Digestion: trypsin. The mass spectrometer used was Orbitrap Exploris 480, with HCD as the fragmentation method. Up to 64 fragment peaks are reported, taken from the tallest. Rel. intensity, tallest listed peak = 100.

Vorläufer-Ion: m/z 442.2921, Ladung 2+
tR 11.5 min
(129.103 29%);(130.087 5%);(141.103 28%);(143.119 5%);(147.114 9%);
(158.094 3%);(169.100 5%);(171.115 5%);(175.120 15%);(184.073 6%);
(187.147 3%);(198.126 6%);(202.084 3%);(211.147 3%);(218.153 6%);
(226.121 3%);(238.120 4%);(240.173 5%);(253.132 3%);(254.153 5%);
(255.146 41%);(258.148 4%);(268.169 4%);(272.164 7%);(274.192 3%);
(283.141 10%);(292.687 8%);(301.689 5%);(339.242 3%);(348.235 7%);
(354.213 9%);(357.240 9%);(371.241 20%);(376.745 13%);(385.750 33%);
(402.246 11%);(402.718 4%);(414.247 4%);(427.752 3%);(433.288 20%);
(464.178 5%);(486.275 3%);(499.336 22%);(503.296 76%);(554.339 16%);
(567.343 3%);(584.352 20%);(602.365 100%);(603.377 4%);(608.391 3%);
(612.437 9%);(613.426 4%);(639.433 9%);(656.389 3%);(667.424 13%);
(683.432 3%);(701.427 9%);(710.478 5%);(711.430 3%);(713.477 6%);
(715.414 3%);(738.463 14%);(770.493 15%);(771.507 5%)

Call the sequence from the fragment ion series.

The neutral mass of the precursor (m/z 442.2921, 2+) is 882.570 Da.

y-ion ladder, read starting at the C-terminus, from H2O plus a proton (19.018):
y1 175.120: +156.102 = R
y2 274.192: +99.072 = V
y3 371.241: +97.049 = P
y4 499.336: +128.095 = K
y6 713.477: +214.141 = a gap that could be L/I + T
y7 770.493: +57.016 = G
Step from the final y ion to the whole peptide (MH+): 113.08 = L/I

Reading from the N-terminal end, the b series starts at a proton (1.007):
b2 171.115: +170.108 = a gap that could be A + V, or G + L/I
b3 272.164: +101.049 = T

From b 272.164, y 499.336 and the neutral mass: 113.08 = L/I

The peptide LGTIKPVR is the match, with a theoretical mass of 882.565 Da. Caveat: nothing in these steps tells L from I.

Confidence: near certain
Ions assigned: 385.750 y7++ | 499.336 y4 | 433.288 parent-H2O++ | 371.241 y3 | 770.493 y7 | 175.120 y1 | 376.745 y7-H2O++ | 354.213 y3-NH3 | 357.240 y6++ | 348.235 y6-H2O++ | 272.164 b3 | 713.477 y6 | 254.153 b3-H2O | 171.115 b2 | 143.119 a2 | 274.192 y2 | 339.242 internal IKP | 158.094 y1-NH3